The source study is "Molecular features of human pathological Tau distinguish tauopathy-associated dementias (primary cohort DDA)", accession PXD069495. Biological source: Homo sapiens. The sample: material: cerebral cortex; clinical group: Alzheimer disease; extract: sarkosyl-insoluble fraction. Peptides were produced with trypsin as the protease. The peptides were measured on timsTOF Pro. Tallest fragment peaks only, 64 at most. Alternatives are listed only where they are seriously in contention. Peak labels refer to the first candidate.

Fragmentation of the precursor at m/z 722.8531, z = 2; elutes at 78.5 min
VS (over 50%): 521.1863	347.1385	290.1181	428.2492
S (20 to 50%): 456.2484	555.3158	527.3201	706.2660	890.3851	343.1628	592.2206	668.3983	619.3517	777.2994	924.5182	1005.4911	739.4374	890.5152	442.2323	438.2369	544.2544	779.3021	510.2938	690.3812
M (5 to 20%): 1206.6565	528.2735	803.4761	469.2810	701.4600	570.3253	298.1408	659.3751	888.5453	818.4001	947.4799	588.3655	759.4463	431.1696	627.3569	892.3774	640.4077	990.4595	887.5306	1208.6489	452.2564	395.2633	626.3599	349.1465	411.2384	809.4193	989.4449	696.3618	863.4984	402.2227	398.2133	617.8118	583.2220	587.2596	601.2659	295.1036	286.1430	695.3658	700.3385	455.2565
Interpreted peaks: 290.12: y2, 347.14: y3, 521.19: y4, 592.22: y5, 706.27: y6, 777.30: y7, 890.39: y8, 989.44: y9, 286.14: b3, 343.16: b4, 456.25: b5, 555.32: b6, 668.40: b7, 739.44: b8, 924.52: b10, 438.24: b5-18, 428.25: a5, 527.32: a6, 640.41: a7, 431.17: ANAC[Propionamide] internal
Best hit: DLGGIVLANAC[Propionamide]GPC[Propionamide]
Conf.: secure, 99%
Formula: C60H101N17O20S2 | Calculated monoisotopic mass: 1443.6850 Da | Cleavages seen: 10 of 13 | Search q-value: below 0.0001 | Measured neutral mass: 1443.692 Da